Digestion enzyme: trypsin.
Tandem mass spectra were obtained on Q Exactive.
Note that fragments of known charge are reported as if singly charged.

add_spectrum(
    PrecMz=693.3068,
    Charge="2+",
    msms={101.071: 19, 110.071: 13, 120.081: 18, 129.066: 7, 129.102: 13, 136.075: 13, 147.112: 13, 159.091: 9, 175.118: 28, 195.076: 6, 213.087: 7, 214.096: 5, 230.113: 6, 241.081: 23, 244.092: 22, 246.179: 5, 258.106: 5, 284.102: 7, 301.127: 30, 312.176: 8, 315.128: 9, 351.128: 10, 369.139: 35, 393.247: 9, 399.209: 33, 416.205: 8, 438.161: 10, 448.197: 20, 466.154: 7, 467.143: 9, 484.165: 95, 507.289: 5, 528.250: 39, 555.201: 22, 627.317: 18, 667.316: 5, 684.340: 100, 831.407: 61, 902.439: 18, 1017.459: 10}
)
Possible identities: {"[Gln->pyro-Glu]-QEQDAFGVESHR": "99%"}
Theoretical neutral mass: 1384.6008 Da; Share of listed intensity explained: 79%; Bond coverage: 10 of 11; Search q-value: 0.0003; Residues the ladder does not order: Q1-E2
Explained peaks:
101.071  Imm-Q
110.071  Imm-H
120.081  Imm-F
175.118  y1
213.087  a2
230.113  internal-EQ-CO
241.081  b2
244.092  internal-QD
258.106  internal-EQ
312.176  y2
315.128  internal-QDA
351.128  b3-H2O
369.139  b3
399.209  y3
416.205  y7++
466.154  b4-H2O
467.143  b4-NH3
484.165  b4
528.250  y4
555.201  b5
627.317  y5
667.316  y6-NH3
684.340  y6
831.407  y7
902.439  y8